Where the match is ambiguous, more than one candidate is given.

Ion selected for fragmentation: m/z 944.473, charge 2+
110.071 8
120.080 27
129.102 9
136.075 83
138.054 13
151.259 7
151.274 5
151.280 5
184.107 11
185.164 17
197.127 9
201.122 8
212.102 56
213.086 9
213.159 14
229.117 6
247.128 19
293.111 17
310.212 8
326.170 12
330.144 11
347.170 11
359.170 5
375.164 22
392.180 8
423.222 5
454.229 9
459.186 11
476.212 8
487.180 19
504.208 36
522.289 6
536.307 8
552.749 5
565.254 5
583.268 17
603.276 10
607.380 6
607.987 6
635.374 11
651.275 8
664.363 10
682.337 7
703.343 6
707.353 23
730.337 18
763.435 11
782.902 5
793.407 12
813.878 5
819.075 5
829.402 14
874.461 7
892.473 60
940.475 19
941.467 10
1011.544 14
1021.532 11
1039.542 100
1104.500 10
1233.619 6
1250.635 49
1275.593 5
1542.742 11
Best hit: VPLPDIQEFPNYEVID
Certainty: 0.99
Chemical formula: C88H130N18O28
Calculated mass: 1886.9302 Da
Bond coverage: 10 of 15
Protein match: Protocadherin Fat 1 (FAT1, Q14517)
Residues: 4392-4407
Measured neutral mass: 1886.931 Da
Order not shown by the fragments: V1-P2, P4-D5, P10-N11, Y12-E13, I15-D16
Ions assigned: y2 (247.128), b2 (197.127), b3 (310.212), b5 (522.289), b6 (635.374), b7 (763.435), b8 (892.473), b9 (1039.542), b11 (1250.635), b13 (1542.742), y2-H2O (229.117), b8-H2O (874.461), b9-H2O (1021.532), b11-NH3 (1233.619), a6 (607.380), a9 (1011.544), internal PN-CO (184.107), internal VI-CO (185.164), internal PN (212.102), internal PD (213.086), internal VI (213.159), internal YE (293.111), internal LPD (326.170), internal FPN (359.170), internal PNY (375.164), internal YEV (392.180), internal PLPD (423.222), internal PDIQ (454.229), internal PNYE (504.208), internal PLPDI (536.307), internal PDIQE (583.268), internal PNYEV (603.276), internal PLPDIQ (664.363), internal PDIQEF (730.337), F immonium (120.080), Y immonium (136.075)

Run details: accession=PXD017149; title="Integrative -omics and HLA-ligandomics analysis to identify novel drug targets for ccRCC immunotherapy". Organism: Homo sapiens. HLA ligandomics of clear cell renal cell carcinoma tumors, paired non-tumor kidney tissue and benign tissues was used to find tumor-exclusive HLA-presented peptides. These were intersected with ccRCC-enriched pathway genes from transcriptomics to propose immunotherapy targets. The spectra come from peptides that were not subjected to protease digestion. For these measurements the instrument was LTQ Orbitrap and fragmentation was done by HCD.